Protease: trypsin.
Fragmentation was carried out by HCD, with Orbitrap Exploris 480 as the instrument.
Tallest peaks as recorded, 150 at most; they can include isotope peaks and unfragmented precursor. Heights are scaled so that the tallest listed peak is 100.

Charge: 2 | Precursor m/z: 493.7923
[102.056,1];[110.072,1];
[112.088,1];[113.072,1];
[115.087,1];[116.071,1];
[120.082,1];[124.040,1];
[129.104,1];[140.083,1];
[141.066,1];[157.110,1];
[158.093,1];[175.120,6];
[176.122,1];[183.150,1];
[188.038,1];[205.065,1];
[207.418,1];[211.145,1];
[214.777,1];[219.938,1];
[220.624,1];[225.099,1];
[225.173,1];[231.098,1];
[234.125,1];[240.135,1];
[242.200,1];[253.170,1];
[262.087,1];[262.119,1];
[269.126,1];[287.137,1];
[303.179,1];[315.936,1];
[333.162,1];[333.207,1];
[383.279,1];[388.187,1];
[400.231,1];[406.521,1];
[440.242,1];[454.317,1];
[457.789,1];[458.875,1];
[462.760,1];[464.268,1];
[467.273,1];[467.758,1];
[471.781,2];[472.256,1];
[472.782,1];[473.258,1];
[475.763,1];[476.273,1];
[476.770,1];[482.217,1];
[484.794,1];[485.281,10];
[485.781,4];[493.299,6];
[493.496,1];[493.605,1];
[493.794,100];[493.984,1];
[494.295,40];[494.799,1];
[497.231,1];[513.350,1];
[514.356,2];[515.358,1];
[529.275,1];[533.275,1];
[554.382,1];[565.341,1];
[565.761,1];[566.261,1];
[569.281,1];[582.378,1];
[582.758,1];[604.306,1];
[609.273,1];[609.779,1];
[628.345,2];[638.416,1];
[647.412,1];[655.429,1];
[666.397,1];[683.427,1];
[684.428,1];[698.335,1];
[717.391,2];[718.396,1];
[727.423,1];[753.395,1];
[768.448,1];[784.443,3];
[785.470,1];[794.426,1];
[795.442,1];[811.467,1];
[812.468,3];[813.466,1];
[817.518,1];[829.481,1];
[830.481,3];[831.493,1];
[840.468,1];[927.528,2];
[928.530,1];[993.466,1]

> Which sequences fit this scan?
  RLLAQTER (confidence 99%)

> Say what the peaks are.
precursor++ 493.794, precursor++ isotope 494.295, precursor-NH3++ 485.281, y1 175.120, precursor-NH3++ isotope 485.781, b7 812.468, y7 830.481, y6 717.391, b7 isotope 813.466, precursor-H2O++ 484.794, b5 582.378, y5 604.306, y1-H2O 157.110, b6 683.427, y1-NH3 158.093, imm R-NH3 112.088, b4 454.317, b7-NH3 795.442, y3-NH3 388.187, imm E 102.056, b3 383.279, precursor++ 2nd isotope 494.799, y2-NH3 287.137, b5-NH3 565.341, y6 isotope 718.396, y1 isotope 176.122, y4 533.275, int. TE 231.098, a6 655.429, b6-NH3 666.397, b6 isotope 684.428, a2 242.200, a5 554.382, b6-H2O++ 333.207, b2-NH3 253.170
Probably co-isolated: GM[+15.9949]GVVEPQR [z=2] - b2 205.065, b3 262.087, y2 303.179, y3 400.231, y4 529.275, y5 628.345